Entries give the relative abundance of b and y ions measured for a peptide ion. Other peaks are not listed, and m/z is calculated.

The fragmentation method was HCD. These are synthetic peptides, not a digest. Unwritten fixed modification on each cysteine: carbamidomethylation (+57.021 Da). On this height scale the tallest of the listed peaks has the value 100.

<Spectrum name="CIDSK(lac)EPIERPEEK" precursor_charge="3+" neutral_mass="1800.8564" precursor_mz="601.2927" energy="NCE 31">
<peaks>
<Peak mass_to_charge="147.113" h="100" annotation="y1"/>
<Peak mass_to_charge="203.103" h="2" annotation="y3^2"/>
<Peak mass_to_charge="274.122" h="1" annotation="b2"/>
<Peak mass_to_charge="276.155" h="19" annotation="y2"/>
<Peak mass_to_charge="329.680" h="4" annotation="y5^2"/>
<Peak mass_to_charge="338.652" h="2" annotation="b5^2"/>
<Peak mass_to_charge="451.700" h="1" annotation="b7^2"/>
<Peak mass_to_charge="499.269" h="14" annotation="y8^2"/>
<Peak mass_to_charge="502.251" h="7" annotation="y4"/>
<Peak mass_to_charge="563.791" h="3" annotation="y9^2"/>
<Peak mass_to_charge="658.352" h="5" annotation="y5"/>
<Peak mass_to_charge="663.849" h="4" annotation="y10^2"/>
<Peak mass_to_charge="676.297" h="4" annotation="b5"/>
<Peak mass_to_charge="707.365" h="15" annotation="y11^2"/>
<Peak mass_to_charge="764.878" h="26" annotation="y12^2"/>
<Peak mass_to_charge="787.394" h="9" annotation="y6"/>
<Peak mass_to_charge="900.479" h="9" annotation="y7"/>
<Peak mass_to_charge="997.531" h="40" annotation="y8"/>
<Peak mass_to_charge="1126.574" h="3" annotation="y9"/>
<Peak mass_to_charge="1413.722" h="1" annotation="y11"/>
</peaks>
</Spectrum>

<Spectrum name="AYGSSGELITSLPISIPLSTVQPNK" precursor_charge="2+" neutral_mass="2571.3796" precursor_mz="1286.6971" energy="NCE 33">
<peaks>
<Peak mass_to_charge="358.208" h="30" annotation="y3"/>
<Peak mass_to_charge="652.257" h="13" annotation="b7"/>
<Peak mass_to_charge="686.383" h="10" annotation="y6"/>
<Peak mass_to_charge="765.341" h="18" annotation="b8"/>
<Peak mass_to_charge="773.415" h="18" annotation="y7"/>
<Peak mass_to_charge="983.552" h="100" annotation="y9"/>
<Peak mass_to_charge="1096.636" h="10" annotation="y10"/>
<Peak mass_to_charge="1183.668" h="16" annotation="y11"/>
<Peak mass_to_charge="1393.805" h="76" annotation="y13"/>
<Peak mass_to_charge="1476.758" h="41" annotation="b15"/>
<Peak mass_to_charge="1506.889" h="14" annotation="y14"/>
</peaks>
</Spectrum>

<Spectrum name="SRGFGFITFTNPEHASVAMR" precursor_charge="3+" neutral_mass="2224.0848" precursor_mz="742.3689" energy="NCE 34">
<peaks>
<Peak mass_to_charge="175.119" h="41" annotation="y1"/>
<Peak mass_to_charge="306.159" h="2" annotation="y2"/>
<Peak mass_to_charge="377.197" h="14" annotation="y3"/>
<Peak mass_to_charge="386.200" h="49" annotation="y7^2"/>
<Peak mass_to_charge="433.730" h="10" annotation="b8^2"/>
<Peak mass_to_charge="476.265" h="9" annotation="y4"/>
<Peak mass_to_charge="499.248" h="45" annotation="y9^2"/>
<Peak mass_to_charge="507.264" h="4" annotation="b9^2"/>
<Peak mass_to_charge="556.269" h="6" annotation="y10^2"/>
<Peak mass_to_charge="557.788" h="5" annotation="b10^2"/>
<Peak mass_to_charge="563.297" h="47" annotation="y5"/>
<Peak mass_to_charge="606.793" h="5" annotation="y11^2"/>
<Peak mass_to_charge="634.334" h="79" annotation="y6"/>
<Peak mass_to_charge="652.320" h="39" annotation="b6"/>
<Peak mass_to_charge="765.404" h="45" annotation="b7"/>
<Peak mass_to_charge="771.393" h="86" annotation="y7"/>
<Peak mass_to_charge="796.386" h="7" annotation="b14^2"/>
<Peak mass_to_charge="831.905" h="4" annotation="b15^2"/>
<Peak mass_to_charge="866.452" h="41" annotation="b8"/>
<Peak mass_to_charge="875.421" h="4" annotation="b16^2"/>
<Peak mass_to_charge="900.436" h="29" annotation="y8"/>
<Peak mass_to_charge="997.488" h="100" annotation="y9"/>
<Peak mass_to_charge="1013.520" h="17" annotation="b9"/>
<Peak mass_to_charge="1111.531" h="25" annotation="y10"/>
<Peak mass_to_charge="1114.568" h="17" annotation="b10"/>
<Peak mass_to_charge="1212.579" h="20" annotation="y11"/>
<Peak mass_to_charge="1228.611" h="56" annotation="b11"/>
<Peak mass_to_charge="1359.647" h="4" annotation="y12"/>
<Peak mass_to_charge="1454.706" h="22" annotation="b13"/>
<Peak mass_to_charge="1460.695" h="6" annotation="y13"/>
</peaks>
</Spectrum>

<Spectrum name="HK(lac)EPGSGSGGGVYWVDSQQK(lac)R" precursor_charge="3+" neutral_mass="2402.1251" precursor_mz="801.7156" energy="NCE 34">
<peaks>
<Peak mass_to_charge="175.119" h="31" annotation="y1"/>
<Peak mass_to_charge="338.182" h="18" annotation="b2"/>
<Peak mass_to_charge="375.235" h="11" annotation="y2"/>
<Peak mass_to_charge="467.225" h="23" annotation="b3"/>
<Peak mass_to_charge="483.717" h="7" annotation="b10^2"/>
<Peak mass_to_charge="503.294" h="14" annotation="y3"/>
<Peak mass_to_charge="512.228" h="11" annotation="b11^2"/>
<Peak mass_to_charge="561.762" h="3" annotation="b12^2"/>
<Peak mass_to_charge="621.299" h="6" annotation="b5"/>
<Peak mass_to_charge="631.352" h="11" annotation="y4"/>
<Peak mass_to_charge="708.331" h="3" annotation="b6"/>
<Peak mass_to_charge="718.384" h="63" annotation="y5"/>
<Peak mass_to_charge="765.353" h="5" annotation="b7"/>
<Peak mass_to_charge="833.411" h="100" annotation="y6"/>
<Peak mass_to_charge="852.385" h="4" annotation="b8"/>
<Peak mass_to_charge="909.406" h="4" annotation="b9"/>
<Peak mass_to_charge="932.480" h="74" annotation="y7"/>
<Peak mass_to_charge="966.428" h="5" annotation="b10"/>
<Peak mass_to_charge="1023.449" h="52" annotation="b11"/>
<Peak mass_to_charge="1118.559" h="57" annotation="y8"/>
<Peak mass_to_charge="1122.517" h="52" annotation="b12"/>
<Peak mass_to_charge="1281.622" h="52" annotation="y9"/>
<Peak mass_to_charge="1285.581" h="42" annotation="b13"/>
<Peak mass_to_charge="1471.660" h="5" annotation="b14"/>
</peaks>
</Spectrum>

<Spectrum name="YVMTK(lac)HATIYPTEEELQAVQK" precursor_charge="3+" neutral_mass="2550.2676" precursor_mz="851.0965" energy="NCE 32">
<peaks>
<Peak mass_to_charge="138.089" h="4" annotation="y2^2"/>
<Peak mass_to_charge="147.113" h="43" annotation="y1"/>
<Peak mass_to_charge="263.139" h="54" annotation="b2"/>
<Peak mass_to_charge="275.171" h="45" annotation="y2"/>
<Peak mass_to_charge="287.171" h="1" annotation="y5^2"/>
<Peak mass_to_charge="374.240" h="29" annotation="y3"/>
<Peak mass_to_charge="394.180" h="17" annotation="b3"/>
<Peak mass_to_charge="445.277" h="59" annotation="y4"/>
<Peak mass_to_charge="502.747" h="11" annotation="b8^2"/>
<Peak mass_to_charge="559.289" h="11" annotation="b9^2"/>
<Peak mass_to_charge="573.336" h="82" annotation="y5"/>
<Peak mass_to_charge="587.801" h="27" annotation="y10^2"/>
<Peak mass_to_charge="636.328" h="88" annotation="y11^2"/>
<Peak mass_to_charge="640.821" h="3" annotation="b10^2"/>
<Peak mass_to_charge="686.420" h="15" annotation="y6"/>
<Peak mass_to_charge="689.347" h="22" annotation="b11^2"/>
<Peak mass_to_charge="695.343" h="14" annotation="b5"/>
<Peak mass_to_charge="717.859" h="7" annotation="y12^2"/>
<Peak mass_to_charge="774.401" h="5" annotation="y13^2"/>
<Peak mass_to_charge="815.462" h="44" annotation="y7"/>
<Peak mass_to_charge="832.402" h="54" annotation="b6"/>
<Peak mass_to_charge="903.439" h="52" annotation="b7"/>
<Peak mass_to_charge="944.505" h="39" annotation="y8"/>
<Peak mass_to_charge="1004.487" h="33" annotation="b8"/>
<Peak mass_to_charge="1073.547" h="21" annotation="y9"/>
<Peak mass_to_charge="1079.555" h="3" annotation="y18^2"/>
<Peak mass_to_charge="1117.571" h="88" annotation="b9"/>
<Peak mass_to_charge="1174.595" h="35" annotation="y10"/>
<Peak mass_to_charge="1271.648" h="100" annotation="y11"/>
<Peak mass_to_charge="1280.634" h="70" annotation="b10"/>
<Peak mass_to_charge="1434.711" h="19" annotation="y12"/>
<Peak mass_to_charge="1648.843" h="2" annotation="y14"/>
</peaks>
</Spectrum>